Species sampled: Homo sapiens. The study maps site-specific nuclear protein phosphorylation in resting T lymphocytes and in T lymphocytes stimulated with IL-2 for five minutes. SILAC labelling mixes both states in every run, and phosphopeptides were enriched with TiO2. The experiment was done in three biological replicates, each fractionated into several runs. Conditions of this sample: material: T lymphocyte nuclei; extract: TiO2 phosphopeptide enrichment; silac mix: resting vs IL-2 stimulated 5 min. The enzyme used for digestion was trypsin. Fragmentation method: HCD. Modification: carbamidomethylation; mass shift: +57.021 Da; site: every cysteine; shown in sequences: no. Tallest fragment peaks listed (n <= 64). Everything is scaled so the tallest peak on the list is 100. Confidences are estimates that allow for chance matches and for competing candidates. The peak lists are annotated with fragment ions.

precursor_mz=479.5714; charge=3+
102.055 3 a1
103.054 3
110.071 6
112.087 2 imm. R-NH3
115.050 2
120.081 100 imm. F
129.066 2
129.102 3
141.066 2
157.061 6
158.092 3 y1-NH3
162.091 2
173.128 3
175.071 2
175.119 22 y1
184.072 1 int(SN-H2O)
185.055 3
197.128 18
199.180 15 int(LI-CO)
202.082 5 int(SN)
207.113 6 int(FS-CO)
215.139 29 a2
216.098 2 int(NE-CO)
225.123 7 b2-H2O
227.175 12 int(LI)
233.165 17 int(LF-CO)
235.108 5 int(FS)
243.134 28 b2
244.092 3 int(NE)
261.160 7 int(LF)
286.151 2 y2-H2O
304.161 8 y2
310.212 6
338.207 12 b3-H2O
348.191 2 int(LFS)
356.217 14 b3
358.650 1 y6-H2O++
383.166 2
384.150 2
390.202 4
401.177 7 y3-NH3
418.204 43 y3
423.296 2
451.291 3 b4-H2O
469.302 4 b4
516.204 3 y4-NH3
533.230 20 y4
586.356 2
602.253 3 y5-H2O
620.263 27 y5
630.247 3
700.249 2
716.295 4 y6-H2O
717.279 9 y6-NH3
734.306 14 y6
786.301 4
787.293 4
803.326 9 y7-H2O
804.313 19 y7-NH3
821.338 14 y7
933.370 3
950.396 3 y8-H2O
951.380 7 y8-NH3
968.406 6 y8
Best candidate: ELILFSNSDNER (secure)
Modified residues: none | Formula: C61H97N17O23 | Calculated mass: 1435.6943 Da | Intensity explained: 85% | Bonds covered: 10 of 11 | Observed mass: 1435.692 Da | Order not shown by the fragments: E1-L2